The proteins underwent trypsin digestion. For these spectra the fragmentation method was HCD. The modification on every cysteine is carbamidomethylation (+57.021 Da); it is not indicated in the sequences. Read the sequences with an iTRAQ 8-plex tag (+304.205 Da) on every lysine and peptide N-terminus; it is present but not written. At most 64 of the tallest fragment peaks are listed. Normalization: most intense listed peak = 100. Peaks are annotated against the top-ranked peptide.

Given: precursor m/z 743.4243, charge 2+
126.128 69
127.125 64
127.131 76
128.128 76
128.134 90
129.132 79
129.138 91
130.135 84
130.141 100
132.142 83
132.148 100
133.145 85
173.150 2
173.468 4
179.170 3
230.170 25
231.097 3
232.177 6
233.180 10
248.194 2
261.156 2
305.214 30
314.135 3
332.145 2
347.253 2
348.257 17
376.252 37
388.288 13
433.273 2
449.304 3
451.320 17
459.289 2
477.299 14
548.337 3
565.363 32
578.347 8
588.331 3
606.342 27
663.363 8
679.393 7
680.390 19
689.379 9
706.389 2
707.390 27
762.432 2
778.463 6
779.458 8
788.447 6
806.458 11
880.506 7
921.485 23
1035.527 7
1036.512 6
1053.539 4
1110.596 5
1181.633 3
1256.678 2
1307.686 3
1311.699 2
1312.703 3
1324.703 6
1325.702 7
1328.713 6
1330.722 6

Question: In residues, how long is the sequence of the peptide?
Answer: The peptide is 8 residues long.

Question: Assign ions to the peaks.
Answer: y1+ +K 451.320, y2+ +N 565.363, y3+ +D 680.390, y4+ +V 779.458, y5+ +T 880.506, y7+ +TE 1110.596, b1+ +A 376.252, b2+ +T 477.299, b3+ +E 606.342, b4+ +T 707.390, b5+ +V 806.458, b6+ +D 921.485, b7+ +N 1035.527, y2-NH3+ 548.337, y3-NH3+ 663.363, y4-NH3+ 762.432, b2-H2O+ 459.289, b3-H2O+ 588.331, b4-H2O+ 689.379, b5-H2O+ 788.447, a1+ 348.257, a2+ 449.304, a3+ 578.347, a4+ 679.393, a5+ 778.463, internal-TET-H2O 314.135, internal-TET 332.145, cleaved tag 305.214

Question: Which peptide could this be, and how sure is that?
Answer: ATETVDNK [0.99]

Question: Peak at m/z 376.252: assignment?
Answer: m/z: 376.252 | Ion: b1+ | Description: the first residue (A), charge 1+

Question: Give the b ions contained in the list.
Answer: b1, b2, b3, b4, b5, b6 and b7.

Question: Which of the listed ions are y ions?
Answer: y1, y2, y3, y4, y5 and y7.